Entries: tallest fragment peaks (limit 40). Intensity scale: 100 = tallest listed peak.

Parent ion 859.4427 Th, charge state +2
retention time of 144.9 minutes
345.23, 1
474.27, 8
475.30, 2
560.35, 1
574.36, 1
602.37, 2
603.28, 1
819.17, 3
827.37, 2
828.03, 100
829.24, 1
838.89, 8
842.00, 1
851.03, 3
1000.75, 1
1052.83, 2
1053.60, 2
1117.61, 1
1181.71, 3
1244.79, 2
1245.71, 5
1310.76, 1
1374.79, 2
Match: (+229.16)-EDQPWM(+15.99)VIEGIR (high)
Formula: C73[13C]4H121N18[15N]O23S
Precursor error: +0.0 ppm
Bonds covered: 2 of 11
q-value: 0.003
Protein's organism: Homo sapiens
Precursor neutral mass: 1716.871 Da
Residues whose order the peaks leave open: E1-Q3, P4-E9, G10-R12
Interpreted peaks: y3 +GIR at 345.23 | b3 +(+229.16)-EDQ at 602.37 | a3 at 574.36 | b3 iso1 at 603.28

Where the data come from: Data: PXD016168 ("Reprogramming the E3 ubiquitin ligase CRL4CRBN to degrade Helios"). Taxon: Homo sapiens. The sample: run type: fraction series; strain: Jurkat; material: cells; health: T-cell acute lymphoblastic leukemia cell line; time: 4 hours; tmt channels: vehicle (DMSO) x3, ALV1 1 µM, ALV2 1 µM; fraction: 11. The protein sample was treated with trypsin for digestion. Spectra were recorded on Orbitrap Fusion Lumos using CID fragmentation. Fragments were measured at unit resolution, so match them within 0.5 m/z.